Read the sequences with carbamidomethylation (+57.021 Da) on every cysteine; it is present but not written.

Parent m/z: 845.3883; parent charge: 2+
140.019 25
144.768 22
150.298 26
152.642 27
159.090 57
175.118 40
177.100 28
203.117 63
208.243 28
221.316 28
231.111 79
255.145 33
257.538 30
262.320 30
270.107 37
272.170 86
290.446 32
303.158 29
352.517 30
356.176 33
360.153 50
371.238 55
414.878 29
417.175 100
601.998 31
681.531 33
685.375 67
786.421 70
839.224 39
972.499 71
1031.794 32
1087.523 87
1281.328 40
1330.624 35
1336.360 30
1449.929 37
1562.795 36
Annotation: y(1) 175.118, y(2) 272.170, y(3) 371.238, y(5) 685.375, y(6) 786.421, y(7) 972.499, y(8) 1087.523, y(10) 1330.624, b(2) 231.111, b(3) 360.153, b(4) 417.175, y(2)-NH3 255.145, a(2) 203.117, W immonium 159.090
Ranked matches:
1) (+26)-FGEGWDWTWQVPR - fairly confident
Calculated mass: 1688.7736 Da
Mass error: -6.8 ppm
Matched intensity: 56%
Bonds covered: 10 of 12
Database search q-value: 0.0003
Species: Flavobacterium johnsoniae
Precursor neutral mass: 1688.762 Da
Order not fixed by the main ion series: F1-G2, W9-Q10

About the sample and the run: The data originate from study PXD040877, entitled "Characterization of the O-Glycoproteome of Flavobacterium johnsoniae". Sampled organism(s): Flavobacterium johnsoniae UW101. Conditions of this sample: strain: UW101; material: soluble fraction; extract: SDS-PAGE gel bands, trypsin digest. The proteins underwent trypsin digestion. Recorded on Orbitrap Fusion Lumos.